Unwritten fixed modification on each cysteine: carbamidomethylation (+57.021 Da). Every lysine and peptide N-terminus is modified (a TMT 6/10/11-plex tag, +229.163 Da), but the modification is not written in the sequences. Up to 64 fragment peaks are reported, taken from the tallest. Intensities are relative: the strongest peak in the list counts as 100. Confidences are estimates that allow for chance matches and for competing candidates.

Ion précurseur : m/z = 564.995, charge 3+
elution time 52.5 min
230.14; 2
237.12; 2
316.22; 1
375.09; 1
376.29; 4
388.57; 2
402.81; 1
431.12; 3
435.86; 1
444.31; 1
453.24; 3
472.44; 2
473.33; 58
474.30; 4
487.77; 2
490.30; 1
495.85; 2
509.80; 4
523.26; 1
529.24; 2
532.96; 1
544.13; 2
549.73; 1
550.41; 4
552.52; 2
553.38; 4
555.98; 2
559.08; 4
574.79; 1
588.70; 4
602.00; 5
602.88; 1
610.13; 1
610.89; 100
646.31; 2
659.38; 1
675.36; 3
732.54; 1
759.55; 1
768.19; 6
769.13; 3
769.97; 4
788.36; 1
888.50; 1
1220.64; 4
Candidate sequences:
  SRPSFTISDPK: secure
Modifications: only the fixed ones | Formula: C70[13C]8H127N17[15N]2O22 | Intensity explained: 67% | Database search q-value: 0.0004
Peak identities: 376.29 is y1 | 453.24 is b6 2+ | 473.33 is y2 or b2 | 559.08 is prec-H2O 3+ | 610.89 is y9 2+ or b9 2+ | 675.36 is y4

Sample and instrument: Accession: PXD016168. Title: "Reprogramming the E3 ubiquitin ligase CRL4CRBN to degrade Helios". Taxon: Homo sapiens. Sample conditions: run type: fraction series; strain: Jurkat; material: cells; health: T-cell acute lymphoblastic leukemia cell line; time: 4 hours; tmt channels: vehicle (DMSO) x3, ALV1 1 µM, ALV2 1 µM; fraction: 2. The proteins were cleaved with trypsin. MS2 spectra: CID, acquired on Orbitrap Fusion Lumos. Fragment masses are of low resolution, good to about 0.5 m/z.